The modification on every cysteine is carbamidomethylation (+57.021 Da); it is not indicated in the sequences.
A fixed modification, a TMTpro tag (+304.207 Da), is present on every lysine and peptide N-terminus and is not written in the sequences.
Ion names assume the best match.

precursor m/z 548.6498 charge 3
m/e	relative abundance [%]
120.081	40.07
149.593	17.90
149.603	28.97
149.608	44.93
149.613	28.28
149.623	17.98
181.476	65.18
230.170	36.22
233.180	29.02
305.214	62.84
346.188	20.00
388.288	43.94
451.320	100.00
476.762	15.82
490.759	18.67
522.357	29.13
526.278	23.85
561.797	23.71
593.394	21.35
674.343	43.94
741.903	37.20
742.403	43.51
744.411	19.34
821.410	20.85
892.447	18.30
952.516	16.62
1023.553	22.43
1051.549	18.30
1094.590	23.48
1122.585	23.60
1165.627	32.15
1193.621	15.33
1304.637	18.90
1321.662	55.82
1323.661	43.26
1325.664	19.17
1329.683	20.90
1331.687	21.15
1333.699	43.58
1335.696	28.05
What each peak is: 120.08 immonium F, 305.21 intact tag, 346.19 b3++, 451.32 y1+, 490.76 b6++, 522.36 y2+, 526.28 b7++, 561.80 b8++, 593.39 y3+, 674.34 b3-NH3+, 821.41 b4-NH3+, 892.45 b5-NH3+, 1023.55 a7+, 1051.55 b7+, 1094.59 a8+, 1122.59 b8+, 1165.63 a9+, 1193.62 b9+
Leading candidate: DRDFAAAAAK
Confidence: high, 99%
Mods: only the fixed ones
Matched intensity: 45%
Backbone bonds with an ion: 5 of 9
Order not shown by the fragments: D1-D3, F4-A6

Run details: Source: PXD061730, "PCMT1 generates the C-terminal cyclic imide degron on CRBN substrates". The study covers Homo sapiens and Mus musculus. Sample conditions: run type: fraction series; material: hippocampus; tmt channels: wild type and Crbn knockout mice (4 each); fraction: 4. Enzyme used for proteolysis: trypsin. The fragmentation method was HCD, and the measurements were made on Orbitrap Eclipse.